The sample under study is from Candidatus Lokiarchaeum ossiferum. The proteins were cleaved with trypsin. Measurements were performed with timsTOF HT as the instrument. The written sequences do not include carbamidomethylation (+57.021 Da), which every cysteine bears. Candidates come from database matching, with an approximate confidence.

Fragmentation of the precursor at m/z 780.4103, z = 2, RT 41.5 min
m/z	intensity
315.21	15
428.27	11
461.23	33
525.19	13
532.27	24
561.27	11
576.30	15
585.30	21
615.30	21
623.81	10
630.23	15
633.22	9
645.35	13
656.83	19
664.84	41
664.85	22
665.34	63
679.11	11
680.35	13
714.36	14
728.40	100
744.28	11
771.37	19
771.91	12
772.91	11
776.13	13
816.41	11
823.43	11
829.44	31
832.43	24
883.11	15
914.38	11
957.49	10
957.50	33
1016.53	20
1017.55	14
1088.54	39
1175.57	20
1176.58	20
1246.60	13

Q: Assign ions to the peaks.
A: 461.23: y5, 585.30: b6-H2O, 615.30: y13-NH3 2+, 623.81: y13 2+, 680.35: y14 2+, 714.36: b7-NH3, 728.40: y8, 829.44: y9, 832.43: b8, 957.50: y10, 1088.54: y11, 1175.57: y12, 1176.58: y12 iso1, 1246.60: y13

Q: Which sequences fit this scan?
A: SILASMQTPAVGEAGK
Chance of being right: 99%

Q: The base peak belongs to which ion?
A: m/z 728.40, ion y8, the last 8 residues (PAVGEAGK), charge 1+.

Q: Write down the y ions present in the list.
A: y5, y8, y9, y10, y11, y12, y13 and y14.